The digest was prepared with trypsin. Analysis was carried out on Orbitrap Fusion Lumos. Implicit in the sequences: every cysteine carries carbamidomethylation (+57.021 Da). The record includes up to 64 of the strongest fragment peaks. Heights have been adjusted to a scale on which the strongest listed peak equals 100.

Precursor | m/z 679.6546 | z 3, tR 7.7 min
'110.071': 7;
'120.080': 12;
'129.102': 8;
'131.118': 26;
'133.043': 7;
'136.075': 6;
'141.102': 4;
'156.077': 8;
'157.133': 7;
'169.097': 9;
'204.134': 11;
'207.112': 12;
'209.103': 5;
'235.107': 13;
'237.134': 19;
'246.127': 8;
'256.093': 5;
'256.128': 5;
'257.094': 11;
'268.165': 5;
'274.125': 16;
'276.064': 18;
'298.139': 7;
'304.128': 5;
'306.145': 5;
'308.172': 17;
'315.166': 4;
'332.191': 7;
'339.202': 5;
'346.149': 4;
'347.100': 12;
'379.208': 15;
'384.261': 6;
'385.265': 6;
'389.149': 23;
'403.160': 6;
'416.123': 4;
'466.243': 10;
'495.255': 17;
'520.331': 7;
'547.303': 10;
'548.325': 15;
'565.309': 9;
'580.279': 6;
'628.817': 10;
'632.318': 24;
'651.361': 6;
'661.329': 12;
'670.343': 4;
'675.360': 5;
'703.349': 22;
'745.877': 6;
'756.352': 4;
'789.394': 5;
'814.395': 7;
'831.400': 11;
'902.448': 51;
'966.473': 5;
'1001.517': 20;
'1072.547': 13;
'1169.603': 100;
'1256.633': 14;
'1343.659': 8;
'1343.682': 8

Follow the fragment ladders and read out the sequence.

The precursor ion (m/z 679.6546, charge 3+) has a neutral mass of 2035.942 Da.

y ions in order from the C-terminus, measured from water plus a proton (19.018):
y2 204.134: +185.116 = a mass that would fit G + K
y3 332.191: +128.057 = Q
y4 495.255: +163.064 = Y
y5 632.318: +137.063 = H
y6 703.349: +71.031 = A
y7 831.400: +128.051 = Q
y8 902.448: +71.048 = A
y9 1001.517: +99.069 = V
y10 1072.547: +71.030 = A
y11 1169.603: +97.056 = P
y12 1256.633: +87.030 = S
y13 1343.659: +87.026 = S
Step from the final y ion to the whole peptide (MH+): 693.29 = residues left unassigned

Take a proton (1.007) as the start and read the b series from the N-terminus:
b2 274.125: +273.118 = a mass that would fit C(+57.02) + L/I, or S + W
b3 389.149: +115.024 = D

From b 389.149, y 1343.659 and the neutral mass: 305.15 = residues left unassigned

Combined: [gap 273.118]D[gap 305.15]SSPAVAQAHYQ[gap 185.116]. These steps give only the mass of each gap.

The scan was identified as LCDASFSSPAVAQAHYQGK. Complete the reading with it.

273.118 Da is LC[+57.0215], whose residues add up to 273.115.
305.15 Da is ASF, whose residues add up to 305.138.
185.116 Da is GK, whose residues add up to 185.116.
Its calculated mass is 2035.942 Da, and the precursor gives 2035.942.

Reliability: firm, 99%
Labelled peaks: y11 1169.603, y8 902.448, y5 632.318, b3 389.149, y6 703.349, y9 1001.517, internal CD 276.064, y4 495.255, b2 274.125, y12 1256.633, internal SF 235.107, y10 1072.547, internal CDA 347.100, F immonium 120.080, internal SF-28 207.112, y2 204.134, y7 831.400, y12^2 628.817, internal PA 169.097, a2 246.127, y13 1343.659, y1-18 129.102, y7-17 814.395, H immonium 110.071, y3 332.191, C(cam) immonium 133.043, Y immonium 136.075, y14^2 745.877, internal SPA 256.128, internal PAVA 339.202, internal AH 209.103, internal PAV 268.165, internal ASF 306.145, y15^2 789.394, internal PA-28 141.102, y3-17 315.166